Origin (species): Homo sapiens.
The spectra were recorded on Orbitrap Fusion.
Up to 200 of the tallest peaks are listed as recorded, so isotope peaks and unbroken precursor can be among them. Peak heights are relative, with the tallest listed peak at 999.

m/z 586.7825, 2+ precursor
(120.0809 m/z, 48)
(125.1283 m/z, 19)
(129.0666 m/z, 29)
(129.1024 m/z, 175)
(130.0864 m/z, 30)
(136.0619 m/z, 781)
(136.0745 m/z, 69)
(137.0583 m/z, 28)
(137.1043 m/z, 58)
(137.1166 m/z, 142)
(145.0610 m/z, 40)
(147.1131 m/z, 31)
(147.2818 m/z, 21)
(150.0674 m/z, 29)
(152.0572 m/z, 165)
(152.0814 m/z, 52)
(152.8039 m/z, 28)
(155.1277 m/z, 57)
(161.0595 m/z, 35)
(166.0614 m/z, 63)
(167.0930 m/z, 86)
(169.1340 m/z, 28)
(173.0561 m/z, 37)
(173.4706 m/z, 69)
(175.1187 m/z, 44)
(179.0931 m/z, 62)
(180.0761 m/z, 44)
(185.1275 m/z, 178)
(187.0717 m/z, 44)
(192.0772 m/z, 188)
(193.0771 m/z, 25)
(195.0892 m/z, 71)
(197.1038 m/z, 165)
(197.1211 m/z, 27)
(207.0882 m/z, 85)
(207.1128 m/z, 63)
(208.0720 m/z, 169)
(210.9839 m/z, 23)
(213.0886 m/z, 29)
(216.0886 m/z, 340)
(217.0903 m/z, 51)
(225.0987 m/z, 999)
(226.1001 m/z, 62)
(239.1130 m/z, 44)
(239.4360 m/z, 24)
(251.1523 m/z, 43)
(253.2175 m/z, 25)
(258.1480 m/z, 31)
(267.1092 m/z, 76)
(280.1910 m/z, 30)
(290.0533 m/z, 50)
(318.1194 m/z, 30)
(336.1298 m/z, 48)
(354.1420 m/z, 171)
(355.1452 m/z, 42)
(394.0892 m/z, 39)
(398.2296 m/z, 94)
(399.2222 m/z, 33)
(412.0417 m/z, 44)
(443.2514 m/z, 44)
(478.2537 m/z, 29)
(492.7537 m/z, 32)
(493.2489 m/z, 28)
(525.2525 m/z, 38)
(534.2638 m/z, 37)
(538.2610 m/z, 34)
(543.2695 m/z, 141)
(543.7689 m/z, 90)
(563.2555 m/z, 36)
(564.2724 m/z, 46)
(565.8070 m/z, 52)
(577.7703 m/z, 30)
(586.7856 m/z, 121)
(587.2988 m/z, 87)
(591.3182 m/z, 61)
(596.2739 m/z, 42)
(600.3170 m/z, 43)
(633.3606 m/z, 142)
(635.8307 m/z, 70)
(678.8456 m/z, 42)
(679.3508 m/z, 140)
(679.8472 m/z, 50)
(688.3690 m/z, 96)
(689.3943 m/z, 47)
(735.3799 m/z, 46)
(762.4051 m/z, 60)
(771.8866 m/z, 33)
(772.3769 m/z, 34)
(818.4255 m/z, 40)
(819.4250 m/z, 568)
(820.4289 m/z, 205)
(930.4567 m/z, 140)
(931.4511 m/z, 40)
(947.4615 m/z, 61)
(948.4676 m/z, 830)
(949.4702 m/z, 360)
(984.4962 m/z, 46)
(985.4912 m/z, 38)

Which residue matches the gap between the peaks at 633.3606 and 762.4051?
Here the gap is 129.0445, a match for glutamate (E) with its residue mass of 129.0426.

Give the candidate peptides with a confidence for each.
SHEGETAYIR(+10)
Est. probability: 0.99

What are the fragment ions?
imm Y (136.07), y1 (185.13), int EG (187.07), a2 (197.10), b2-H2O (207.09), b2 (225.10), b2 iso1 (226.10), int HE-CO (239.11), int HE (267.11), b3-H2O (336.13), b3 (354.14), b3 iso1 (355.15), y9-H2O++ (534.26), y9++ (543.27), y9++ iso1 (543.77), p++ (586.79), y5 (633.36), y6 (762.41), y7 (819.43), y7 iso1 (820.43), y8-H2O (930.46), y8-H2O iso1 (931.45), y8 (948.47), y8 iso1 (949.47)

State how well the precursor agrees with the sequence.
Expected m/z 586.7821; deviation +0.6 ppm.

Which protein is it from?
Serine/arginine-rich splicing factor 1 (SRSF1, Q07955), residues 182 to 191.

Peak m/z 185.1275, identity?
m/z 185.1275 corresponds to y1, i.e. the last residue (R), charge 1+.

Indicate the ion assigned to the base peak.
m/z 225.0987, ion b2, the first 2 residues (SH), charge 1+.